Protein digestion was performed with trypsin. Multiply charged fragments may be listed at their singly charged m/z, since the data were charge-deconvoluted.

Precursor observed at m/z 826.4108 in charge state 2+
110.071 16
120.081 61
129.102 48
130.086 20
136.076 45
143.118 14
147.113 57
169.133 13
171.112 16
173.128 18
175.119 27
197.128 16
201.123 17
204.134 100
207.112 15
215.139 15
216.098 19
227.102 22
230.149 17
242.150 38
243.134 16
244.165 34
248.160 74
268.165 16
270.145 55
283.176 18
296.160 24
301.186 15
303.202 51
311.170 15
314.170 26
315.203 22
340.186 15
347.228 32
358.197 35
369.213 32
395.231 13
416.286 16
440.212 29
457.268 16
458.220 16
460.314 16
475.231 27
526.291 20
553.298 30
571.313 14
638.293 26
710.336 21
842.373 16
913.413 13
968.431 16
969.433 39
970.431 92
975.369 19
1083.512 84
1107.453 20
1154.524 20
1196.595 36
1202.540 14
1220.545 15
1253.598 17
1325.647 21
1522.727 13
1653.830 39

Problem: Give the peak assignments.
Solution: y1-H2O (129.102); y1-NH3 (130.086); imm. Y (136.076); y1 (147.113); b3 (216.098); int(LGA) (242.150); y2 (244.165); b4-H2O (311.170); y3 (315.203); b5-H2O (440.212); b5 (458.220); y4 (475.231); b6-H2O (553.298); b6 (571.313); y5 (638.293); y9 (968.431)

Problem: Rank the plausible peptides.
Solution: AGSIELLGAMAYC[Carbamidomethyl]APK
ID confidence: 0.99